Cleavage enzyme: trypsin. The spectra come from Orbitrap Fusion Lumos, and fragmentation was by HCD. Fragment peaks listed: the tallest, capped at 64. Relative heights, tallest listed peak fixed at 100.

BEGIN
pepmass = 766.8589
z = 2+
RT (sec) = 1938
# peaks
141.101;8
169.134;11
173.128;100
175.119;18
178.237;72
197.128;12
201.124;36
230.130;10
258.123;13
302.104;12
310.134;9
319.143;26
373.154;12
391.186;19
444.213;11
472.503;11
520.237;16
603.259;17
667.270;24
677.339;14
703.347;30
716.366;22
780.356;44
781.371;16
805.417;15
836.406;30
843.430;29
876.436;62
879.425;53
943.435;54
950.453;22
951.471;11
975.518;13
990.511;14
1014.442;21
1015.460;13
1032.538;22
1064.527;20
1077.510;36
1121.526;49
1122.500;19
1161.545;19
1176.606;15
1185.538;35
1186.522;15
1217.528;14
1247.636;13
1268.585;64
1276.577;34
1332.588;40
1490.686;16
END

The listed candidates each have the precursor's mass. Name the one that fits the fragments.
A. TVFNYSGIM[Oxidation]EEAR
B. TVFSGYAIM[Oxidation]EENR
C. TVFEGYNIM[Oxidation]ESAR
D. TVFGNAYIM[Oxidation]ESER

Option: D; peptide: TVFGNAYIM[Oxidation]ESER. Matched b and y ion counts: 4 for A, 4 for B, 5 for C and 9 for D.

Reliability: secure
Explained peaks:
173.13	a2
1268.59	y11-CH4SO
943.44	y7
879.43	y7-CH4SO
1121.53	y10-CH4SO
780.36	y6
1332.59	y11
201.12	b2
1185.54	y10
667.27	y5
950.45	y8-CH4SO
1014.44	y8
175.12	y1
520.24	y4